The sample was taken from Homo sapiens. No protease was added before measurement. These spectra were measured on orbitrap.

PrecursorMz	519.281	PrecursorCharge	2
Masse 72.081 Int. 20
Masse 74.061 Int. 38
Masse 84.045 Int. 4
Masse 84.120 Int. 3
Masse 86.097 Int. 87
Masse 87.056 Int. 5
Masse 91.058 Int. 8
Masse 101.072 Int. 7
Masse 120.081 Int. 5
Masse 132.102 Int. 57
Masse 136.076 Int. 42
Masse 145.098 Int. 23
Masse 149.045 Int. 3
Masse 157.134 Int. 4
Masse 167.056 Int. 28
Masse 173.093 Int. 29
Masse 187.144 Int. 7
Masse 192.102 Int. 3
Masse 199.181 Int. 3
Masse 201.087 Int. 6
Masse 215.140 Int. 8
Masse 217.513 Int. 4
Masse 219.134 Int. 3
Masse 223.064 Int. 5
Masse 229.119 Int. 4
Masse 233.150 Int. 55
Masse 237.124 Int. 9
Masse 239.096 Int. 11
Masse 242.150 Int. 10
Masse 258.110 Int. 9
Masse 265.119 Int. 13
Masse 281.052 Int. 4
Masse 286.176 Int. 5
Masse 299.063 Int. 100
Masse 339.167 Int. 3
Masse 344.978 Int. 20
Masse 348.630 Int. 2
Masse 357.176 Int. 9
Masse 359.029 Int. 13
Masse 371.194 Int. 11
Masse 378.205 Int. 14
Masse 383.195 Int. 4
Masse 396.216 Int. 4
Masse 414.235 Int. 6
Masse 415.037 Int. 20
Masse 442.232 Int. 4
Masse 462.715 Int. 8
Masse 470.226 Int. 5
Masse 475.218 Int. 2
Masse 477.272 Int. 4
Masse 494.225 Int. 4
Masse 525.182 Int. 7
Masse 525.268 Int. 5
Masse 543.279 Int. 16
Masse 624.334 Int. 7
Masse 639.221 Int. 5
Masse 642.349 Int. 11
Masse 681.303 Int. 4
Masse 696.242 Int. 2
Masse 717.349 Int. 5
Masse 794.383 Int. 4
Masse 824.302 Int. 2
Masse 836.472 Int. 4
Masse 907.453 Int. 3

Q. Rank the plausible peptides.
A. TALQEVYTL
Conf.: 0.99
Also possible: none close

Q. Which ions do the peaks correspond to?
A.
| m/z | ion |
|---|---|
| 72.08 | Imm-V |
| 74.06 | a1 |
| 84.05 | Imm-E-18 |
| 86.10 | Imm-L/I |
| 101.07 | Imm-Q |
| 132.10 | y1 |
| 136.08 | Imm-Y |
| 145.10 | a2 |
| 173.09 | b2 |
| 215.14 | y2-18 |
| 229.12 | int EV |
| 233.15 | y2 |
| 237.12 | int YT-28 |
| 242.15 | int LQ |
| 258.11 | int QE |
| 265.12 | int YT |
| 286.18 | b3 |
| 339.17 | int QEV-18 |
| 357.18 | int QEV |
| 371.19 | int LQE |
| 378.21 | y3-18 |
| 396.22 | y3 |
| 414.24 | b4 |
| 442.23 | int ALQE |
| 477.27 | y4-18 |
| 525.27 | b5-18 |
| 543.28 | b5 |
| 624.33 | y5 |
| 642.35 | b6 |

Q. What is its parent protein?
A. Importin-8 (IPO8, O15397), residues 989 to 997.

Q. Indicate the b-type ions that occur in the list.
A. b2, b3, b4, b5 and b6.

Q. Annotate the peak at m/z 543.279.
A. The identity of the m/z 543.279 peak is b5: the first 5 residues (TALQE), charge 1+.